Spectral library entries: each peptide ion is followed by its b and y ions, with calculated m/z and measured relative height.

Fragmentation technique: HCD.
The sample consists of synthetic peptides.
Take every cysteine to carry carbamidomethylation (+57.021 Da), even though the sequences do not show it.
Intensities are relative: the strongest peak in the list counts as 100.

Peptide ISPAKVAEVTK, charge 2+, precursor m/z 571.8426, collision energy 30
147.113 11 y1
201.123 10 b2
248.160 6 y2
347.229 2 y3
387.740 1 y7++
423.258 2 y8++
471.785 100 y9++
515.301 30 y10++
547.309 5 y5
646.377 10 y6
774.472 8 y7
796.456 3 b8
845.509 5 y8
942.562 17 y9
1029.594 2 y10

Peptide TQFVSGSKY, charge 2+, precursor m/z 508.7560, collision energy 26
182.081 5 y1
230.114 75 b2
310.176 5 y2
320.669 1 y6++
377.182 20 b3
394.203 1 y7++
397.208 2 y3
418.219 1 b8++
454.230 9 y4
458.232 3 y8++
476.250 5 b4
541.262 35 y5
563.282 1 b5
620.304 1 b6
640.330 28 y6
707.336 1 b7
787.398 100 y7
835.431 1 b8
915.457 2 y8

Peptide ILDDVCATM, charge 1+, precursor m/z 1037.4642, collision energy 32
150.058 4 y1
227.175 55 b2
251.106 24 y2
322.143 3 y3
342.202 31 b3
457.229 100 b4
482.174 15 y4
556.298 19 b5
716.328 5 b6
787.365 4 b7

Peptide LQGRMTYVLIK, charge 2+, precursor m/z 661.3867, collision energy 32
147.113 68 y1
242.150 5 b2
260.197 46 y2
373.281 14 y3
425.716 15 b7++
455.272 4 b4
472.349 3 y4
475.250 22 b8++
531.792 9 b9++
586.313 2 b5
604.845 4 y10++
687.361 4 b6
850.424 34 b7
949.492 78 b8
1062.576 100 b9
1080.623 2 y9
1175.661 29 b10

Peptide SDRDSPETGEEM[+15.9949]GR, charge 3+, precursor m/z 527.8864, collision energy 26
232.140 10 y2
281.117 8 b5++
329.643 31 b6++
347.645 25 y6++
379.176 17 y3
394.164 43 b7++
398.169 72 y7++
444.688 53 b8++
473.199 13 b9++
474.194 10 b4
508.218 58 y4
511.216 10 y9++
537.720 13 b10++
561.226 52 b5
637.261 43 y5
694.282 100 y6
787.322 94 b7
795.330 56 y7
888.369 27 b8

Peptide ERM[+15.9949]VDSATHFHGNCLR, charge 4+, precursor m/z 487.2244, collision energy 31
175.119 13 y1
217.097 8 b3++
286.151 8 b2
288.203 10 y2
310.153 4 y5++
324.145 4 b5++
347.500 15 y8+++
367.661 2 b6++
378.682 16 y6++
381.182 22 y9+++
404.861 5 y10+++
433.186 31 b3
433.872 27 y11+++
443.200 3 b11+++
448.234 26 y3
452.216 28 y7++
453.703 3 b8++
472.214 4 y12+++
520.746 64 y8++
522.232 4 b9++
532.255 17 b4
562.277 22 y4
571.270 84 y9++
606.283 3 y15+++
606.788 48 y10++
619.298 72 y5
647.282 31 b5
650.304 100 y11++
707.818 38 y12++
734.314 20 b6
756.357 73 y6
757.352 23 y13++
805.351 15 b7
886.386 3 b15++
903.425 57 y7
906.399 4 b8
1040.484 8 y8

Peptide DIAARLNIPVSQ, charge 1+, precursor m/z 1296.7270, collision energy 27
300.155 1 b3
430.230 16 y4
527.294 12 b5
543.314 4 y5
640.378 5 b6
754.421 6 b7
867.505 16 b8
926.542 3 y8
997.579 2 y9
1063.626 4 b10
1068.616 5 y10
1150.658 22 b11
1181.700 100 y11

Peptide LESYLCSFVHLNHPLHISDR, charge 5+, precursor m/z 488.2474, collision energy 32
175.119 52 y1
243.134 92 b2
245.635 2 y4++
279.824 4 y7+++
290.146 4 y2
314.164 67 y5++
325.510 2 y8+++
330.166 45 b3
370.706 9 y6++
377.178 40 y3
401.219 2 y10+++
419.233 100 y7++
446.906 71 y11+++
479.928 30 y12+++
487.762 17 y8++
490.262 48 y4
493.229 23 b4
528.951 25 y13+++
544.783 23 y9++
557.962 68 y14+++
601.325 44 y10++
606.313 22 b5
611.306 74 y15+++
627.321 59 y5
649.000 31 y16+++
649.989 10 b16+++
669.855 69 y11++
703.355 2 y17+++
719.389 26 y12++
740.405 13 y6
792.923 14 y13++
836.439 30 y14++
837.458 61 y7
916.455 11 y15++
974.517 6 y8
1088.560 9 y9
1201.644 4 y10

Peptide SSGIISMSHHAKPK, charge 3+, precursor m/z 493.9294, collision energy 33
147.113 20 y1
175.071 31 b2
232.093 15 b3
244.166 70 y2
345.177 12 b4
359.211 5 y6++
372.261 10 y3
402.727 9 y7++
443.298 8 y4
468.248 15 y8++
511.764 72 y9++
568.306 100 y10++
580.357 7 y5
624.848 11 y11++
653.358 62 y12++
696.874 10 y13++
717.415 7 y6
804.448 11 y7
935.488 11 y8
1022.520 16 y9

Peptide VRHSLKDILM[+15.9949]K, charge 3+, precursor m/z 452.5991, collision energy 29
147.113 40 y1
197.121 5 b3++
240.638 23 b4++
256.177 14 b2
260.662 2 y4++
294.148 28 y2
297.180 9 b5++
361.227 43 b6++
382.223 28 y6++
393.236 25 b3
407.232 26 y3
418.741 69 b7++
438.765 4 y7++
475.283 48 b8++
480.268 51 b4
482.281 9 y8++
520.316 22 y4
531.825 44 b9++
550.810 7 y9++
593.352 100 b5
605.342 27 b10++
628.861 4 y10++
635.343 72 y5
721.447 10 b6
763.438 30 y6
836.474 12 b7
876.522 2 y7
949.558 3 b8
1062.642 2 b9

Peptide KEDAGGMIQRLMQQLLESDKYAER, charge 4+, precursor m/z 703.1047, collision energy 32
175.119 48 y1
258.145 13 b2
304.162 6 y2
333.682 27 y5++
373.172 13 b3
375.199 22 y3
391.196 6 y6++
434.712 42 y7++
444.209 5 b4
486.911 8 b13+++
499.233 18 y8++
501.230 3 b5
529.597 9 b14+++
538.262 64 y4
543.772 14 b10++
555.775 25 y9++
558.252 5 b6
600.314 17 b11++
612.317 15 y10++
665.834 47 b12++
666.357 58 y5
676.346 8 y11++
689.292 11 b7
729.863 51 b13++
740.376 7 y12++
781.384 32 y6
789.403 33 y20+++
793.893 100 b14++
802.376 6 b8
805.896 11 y13++
812.407 6 b21+++
813.082 36 y21+++
850.435 54 b15++
851.425 77 y22+++
868.416 64 y7
894.439 64 y23+++
906.977 19 b16++
971.498 13 b17++
997.458 63 y8
1004.518 8 y16++
1061.060 6 y17++
1072.527 10 b19++
1110.543 34 y9

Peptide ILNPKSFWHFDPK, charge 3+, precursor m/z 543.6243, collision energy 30
147.113 16 y1
227.175 19 b2
244.166 100 y2
341.218 9 b3
359.193 1 y3
506.261 2 y4
562.306 6 b9++
596.301 2 y9++
635.840 3 b10++
643.320 3 y5
644.827 8 y10++
693.354 64 b11++
701.849 9 y11++
758.391 4 y12++
800.466 1 b7
829.399 1 y6
976.468 1 y7
986.546 5 b8
1063.500 4 y8

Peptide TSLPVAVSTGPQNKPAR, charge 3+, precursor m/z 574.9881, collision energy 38
172.108 1 y3++
175.119 20 y1
189.087 38 b2
246.156 3 y2
343.209 59 y3
357.206 1 y6++
405.733 26 y7++
434.243 35 y8++
471.304 17 y4
484.767 30 y9++
528.283 57 y10++
577.817 30 y11++
585.347 25 y5
613.336 57 y12++
662.870 17 y13++
711.397 21 y14++
713.405 8 y6
810.458 43 y7
811.455 17 y16++
867.480 67 y8
968.527 43 y9
1055.559 100 y10
1154.628 28 y11
1225.665 40 y12
1324.733 7 y13

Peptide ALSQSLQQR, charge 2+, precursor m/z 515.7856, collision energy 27
175.119 7 y1
185.128 49 b2
272.160 11 b3
303.178 14 y2
380.209 8 y6++
400.219 3 b4
423.725 34 y7++
431.236 27 y3
480.267 7 y8++
487.251 4 b5
544.320 24 y4
600.335 2 b6
631.352 88 y5
728.394 1 b7
759.411 24 y6
846.443 100 y7
856.452 2 b8
959.527 1 y8